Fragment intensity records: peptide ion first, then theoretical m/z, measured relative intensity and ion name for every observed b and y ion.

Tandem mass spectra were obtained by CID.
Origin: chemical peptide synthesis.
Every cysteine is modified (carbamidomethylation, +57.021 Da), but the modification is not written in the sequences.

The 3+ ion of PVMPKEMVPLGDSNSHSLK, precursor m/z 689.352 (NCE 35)
(197.128, 20) [b2]
(260.197, 4) [y2]
(277.162, 4) [b5^2+]
(286.164, 4) [y5^2+]
(328.169, 62) [b3]
(343.185, 6) [y6^2+]
(347.229, 24) [y3]
(386.701, 46) [y7^2+]
(407.204, 9) [b7^2+]
(425.222, 11) [b4]
(444.215, 18) [y8^2+]
(456.738, 55) [b8^2+]
(472.725, 46) [y9^2+]
(484.288, 20) [y4]
(505.264, 56) [b9^2+]
(529.267, 31) [y10^2+]
(553.317, 24) [b5]
(561.806, 57) [b10^2+]
(571.320, 44) [y5]
(577.794, 1000) [y11^2+]
(590.317, 41) [b11^2+]
(627.328, 84) [y12^2+]
(647.830, 19) [b12^2+]
(682.359, 17) [b6]
(685.363, 2) [y6]
(692.848, 3) [y13^2+]
(748.368, 30) [b14^2+]
(757.369, 20) [y14^2+]
(772.395, 99) [y7]
(791.884, 15) [b15^2+]
(813.400, 56) [b7]
(821.417, 48) [y15^2+]
(869.943, 661) [y16^2+]
(887.422, 96) [y8]
(903.929, 48) [b17^2+]
(912.468, 468) [b8]
(935.464, 443) [y17^2+]
(944.443, 328) [y9]
(960.471, 83) [b18^2+]
(984.998, 30) [y18^2+]
(1009.521, 10) [b9]
(1057.527, 72) [y10]
(1122.605, 17) [b10]
(1154.580, 224) [y11]
(1179.626, 7) [b11]
(1253.648, 7) [y12]
(1294.653, 16) [b12]
(1384.689, 1) [y13]
(1513.732, 3) [y14]
(1582.760, 1) [b15]

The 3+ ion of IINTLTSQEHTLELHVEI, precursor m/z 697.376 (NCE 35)
(227.175, 34) [b2]
(249.140, 1) [y4^2+]
(261.145, 2) [y2]
(341.218, 15) [b3]
(360.213, 4) [y3]
(370.203, 1) [y6^2+]
(426.745, 1) [y7^2+]
(442.266, 32) [b4]
(477.269, 1) [y8^2+]
(497.272, 12) [y4]
(545.798, 7) [y9^2+]
(555.350, 59) [b5]
(569.299, 3) [b10^2+]
(610.320, 40) [y10^2+]
(610.356, 40) [y5]
(656.398, 13) [b6]
(674.349, 15) [y11^2+]
(676.364, 19) [b12^2+]
(717.865, 69) [y12^2+]
(739.398, 13) [y6]
(740.886, 11) [b13^2+]
(743.430, 2) [b7]
(768.389, 464) [y13^2+]
(797.428, 5) [b14^2+]
(824.931, 125) [y14^2+]
(852.483, 5) [y7]
(871.488, 6) [b8]
(875.455, 137) [y15^2+]
(915.491, 31) [b16^2+]
(932.476, 1000) [y16^2+]
(953.530, 10) [y8]
(980.013, 63) [b17^2+]
(989.018, 45) [y17^2+]
(1000.531, 1) [b9]
(1090.589, 2) [y9]
(1219.632, 2) [y10]
(1238.638, 1) [b11]
(1434.722, 1) [y12]
(1535.770, 1) [y13]

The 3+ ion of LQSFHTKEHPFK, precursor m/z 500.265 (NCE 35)
(147.113, 3) [y1]
(196.121, 1) [y3^2+]
(242.150, 93) [b2]
(264.650, 3) [y4^2+]
(294.181, 10) [y2]
(307.158, 1) [b5^2+]
(329.171, 8) [y5^2+]
(329.182, 8) [b3]
(357.682, 2) [b6^2+]
(391.234, 33) [y3]
(393.219, 3) [y6^2+]
(421.730, 4) [b7^2+]
(443.743, 26) [y7^2+]
(486.251, 5) [b8^2+]
(512.272, 26) [y8^2+]
(528.293, 13) [y4]
(554.780, 49) [b9^2+]
(585.806, 58) [y9^2+]
(603.307, 4) [b10^2+]
(613.309, 8) [b5]
(629.322, 1000) [y10^2+]
(657.336, 14) [y5]
(676.841, 62) [b11^2+]
(693.352, 109) [y11^2+]
(714.357, 1) [b6]
(785.430, 6) [y6]
(842.452, 2) [b7]
(886.478, 9) [y7]
(971.495, 1) [b8]
(1023.537, 1) [y8]
(1108.553, 1) [b9]
(1170.605, 1) [y9]

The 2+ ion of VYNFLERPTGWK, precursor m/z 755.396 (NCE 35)
(263.139, 75) [b2]
(333.192, 49) [y2]
(377.182, 137) [b3]
(390.214, 88) [y3]
(437.233, 7) [y7^2+]
(491.261, 76) [y4]
(510.269, 37) [b8^2+]
(524.250, 121) [b4]
(567.309, 205) [y9^2+]
(588.314, 342) [y5]
(589.304, 154) [b10^2+]
(624.330, 1000) [y10^2+]
(637.334, 88) [b5]
(682.343, 117) [b11^2+]
(705.862, 601) [y11^2+]
(744.415, 587) [y6]
(766.377, 38) [b6]
(873.458, 623) [y7]
(922.478, 494) [b7]
(986.542, 544) [y8]
(1019.531, 36) [b8]
(1120.579, 134) [b9]
(1133.610, 326) [y9]
(1177.600, 213) [b10]
(1247.653, 311) [y10]
(1363.679, 251) [b11]

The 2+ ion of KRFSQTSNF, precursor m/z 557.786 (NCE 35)
(166.086, 15) [y1]
(260.156, 3) [b4^2+]
(280.129, 187) [y2]
(285.203, 91) [b2]
(324.185, 3) [b5^2+]
(367.161, 64) [y3]
(374.709, 36) [b6^2+]
(418.225, 65) [b7^2+]
(432.272, 74) [b3]
(468.209, 149) [y4]
(475.246, 1000) [b8^2+]
(519.304, 78) [b4]
(596.267, 14) [y5]
(647.362, 349) [b5]
(683.299, 13) [y6]
(748.410, 177) [b6]
(830.368, 38) [y7]
(835.442, 197) [b7]
(949.485, 31) [b8]
(986.469, 104) [y8]

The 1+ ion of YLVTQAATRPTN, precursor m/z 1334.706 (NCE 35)
(477.271, 16) [b4]
(487.262, 11) [y4]
(605.329, 24) [b5]
(659.347, 74) [y6]
(676.366, 25) [b6]
(730.384, 56) [y7]
(747.404, 67) [b7]
(848.451, 38) [b8]
(858.443, 15) [y8]
(959.490, 47) [y9]
(1004.552, 1000) [b9]
(1058.559, 25) [y10]
(1202.653, 445) [b11]

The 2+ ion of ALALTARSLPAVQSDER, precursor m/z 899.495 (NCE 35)
(256.166, 4) [b3]
(304.162, 345) [y2]
(369.250, 9) [b4]
(419.188, 13) [y3]
(449.279, 4) [b9^2+]
(451.222, 29) [y8^2+]
(470.297, 10) [b5]
(506.221, 23) [y4]
(533.324, 2) [b11^2+]
(541.334, 11) [b6]
(551.280, 25) [y10^2+]
(629.331, 9) [y11^2+]
(634.279, 48) [y5]
(646.888, 1) [b13^2+]
(664.849, 22) [y12^2+]
(690.404, 3) [b14^2+]
(697.436, 77) [b7]
(715.373, 49) [y13^2+]
(733.348, 33) [y6]
(771.915, 19) [y14^2+]
(784.468, 91) [b8]
(804.385, 26) [y7]
(807.434, 28) [y15^2+]
(812.439, 3) [b16^2+]
(901.437, 6) [y8]
(994.604, 11) [b10]
(1014.521, 90) [y9]
(1065.641, 67) [b11]
(1101.553, 191) [y10]
(1164.710, 114) [b12]
(1257.655, 7) [y11]
(1292.769, 85) [b13]
(1328.692, 17) [y12]
(1379.801, 23) [b14]
(1429.739, 3) [y13]
(1494.828, 1000) [b15]
(1542.823, 1) [y14]
(1623.870, 111) [b16]

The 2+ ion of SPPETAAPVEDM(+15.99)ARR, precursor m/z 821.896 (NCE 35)
(282.145, 8) [b3]
(331.220, 11) [y2]
(402.257, 10) [y3]
(411.187, 39) [b4]
(495.245, 23) [y8^2+]
(512.235, 39) [b5]
(530.764, 34) [y9^2+]
(549.293, 333) [y4]
(566.282, 24) [y10^2+]
(583.272, 87) [b6]
(616.806, 281) [y11^2+]
(654.309, 233) [b7]
(664.320, 108) [y5]
(681.328, 37) [y12^2+]
(729.854, 1000) [y13^2+]
(734.840, 12) [b14^2+]
(751.362, 30) [b8]
(778.380, 141) [y14^2+]
(793.362, 49) [y6]
(850.430, 17) [b9]
(892.431, 8) [y7]
(979.473, 168) [b10]
(989.483, 116) [y8]
(1060.520, 38) [y9]
(1094.500, 477) [b11]
(1131.557, 12) [y10]
(1232.605, 11) [y11]
(1241.535, 3) [b12]
(1361.648, 80) [y12]
(1458.701, 28) [y13]
(1468.674, 81) [b14]

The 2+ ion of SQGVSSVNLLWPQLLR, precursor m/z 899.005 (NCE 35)
(273.119, 5) [b3]
(288.203, 11) [y2]
(372.188, 15) [b4]
(401.287, 9) [y3]
(459.220, 5) [b5]
(529.346, 15) [y4]
(546.252, 4) [b6]
(626.382, 1000) [y10^2+]
(626.398, 1000) [y5]
(645.320, 20) [b7]
(713.414, 3) [y12^2+]
(759.363, 17) [b8]
(791.459, 25) [y14^2+]
(812.478, 607) [y6]
(855.489, 37) [y15^2+]
(872.447, 67) [b9]
(925.562, 146) [y7]
(985.531, 182) [b10]
(1038.646, 44) [y8]
(1152.689, 144) [y9]
(1171.611, 318) [b11]
(1251.757, 31) [y10]
(1268.663, 5) [b12]
(1338.789, 33) [y11]
(1396.722, 10) [b13]
(1425.821, 73) [y12]
(1509.806, 17) [b14]
(1524.890, 2) [y13]
(1581.911, 11) [y14]
(1622.890, 22) [b15]

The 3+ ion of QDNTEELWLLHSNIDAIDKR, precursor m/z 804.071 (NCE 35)
(244.093, 22) [b2]
(266.166, 1) [y4^2+]
(301.685, 43) [y5^2+]
(303.214, 585) [y2]
(358.136, 21) [b3]
(359.198, 13) [y6^2+]
(418.241, 41) [y3]
(459.183, 15) [b4]
(472.762, 12) [y8^2+]
(516.278, 94) [y9^2+]
(531.325, 39) [y4]
(584.807, 343) [y10^2+]
(588.226, 16) [b5]
(602.362, 218) [y5]
(641.349, 336) [y11^2+]
(690.333, 53) [b11^2+]
(697.891, 627) [y12^2+]
(717.269, 268) [b6]
(717.389, 268) [y6]
(733.849, 20) [b12^2+]
(790.871, 718) [b13^2+]
(790.931, 718) [y13^2+]
(830.353, 84) [b7]
(830.473, 84) [y7]
(847.413, 351) [b14^2+]
(847.473, 351) [y14^2+]
(911.994, 1000) [y15^2+]
(940.445, 25) [b16^2+]
(944.516, 76) [y8]
(976.515, 571) [y16^2+]
(996.987, 28) [b17^2+]
(1016.432, 25) [b8]
(1027.039, 375) [y17^2+]
(1031.548, 160) [y9]
(1054.500, 269) [b18^2+]
(1084.061, 656) [y18^2+]
(1118.548, 13) [b19^2+]
(1129.516, 19) [b9]
(1141.574, 159) [y19^2+]
(1168.607, 86) [y10]
(1242.600, 7) [b10]
(1281.691, 11) [y11]
(1379.659, 8) [b11]
(1394.775, 6) [y12]
(1580.734, 2) [b13]
(1580.854, 2) [y13]
(1693.818, 6) [b14]
(1693.938, 6) [y14]
(1808.845, 1) [b15]
(1952.024, 1) [y16]
(1992.966, 2) [b17]

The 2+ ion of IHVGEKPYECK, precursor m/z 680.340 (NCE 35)
(251.150, 475) [b2]
(307.143, 208) [y2]
(348.655, 1) [y5^2+]
(350.219, 315) [b3]
(381.219, 1) [b7^2+]
(407.240, 24) [b4]
(412.702, 2) [y6^2+]
(436.186, 20) [y3]
(477.223, 2) [y7^2+]
(505.734, 28) [y8^2+]
(527.272, 5) [b9^2+]
(536.283, 176) [b5]
(555.268, 227) [y9^2+]
(599.249, 36) [y4]
(607.287, 137) [b10^2+]
(623.798, 605) [y10^2+]
(664.378, 151) [b6]
(696.302, 307) [y5]
(761.430, 9) [b7]
(824.397, 211) [y6]
(924.494, 58) [b8]
(953.440, 73) [y7]
(1010.461, 797) [y8]
(1053.536, 387) [b9]
(1109.530, 1000) [y9]
(1213.567, 57) [b10]
(1246.589, 2) [y10]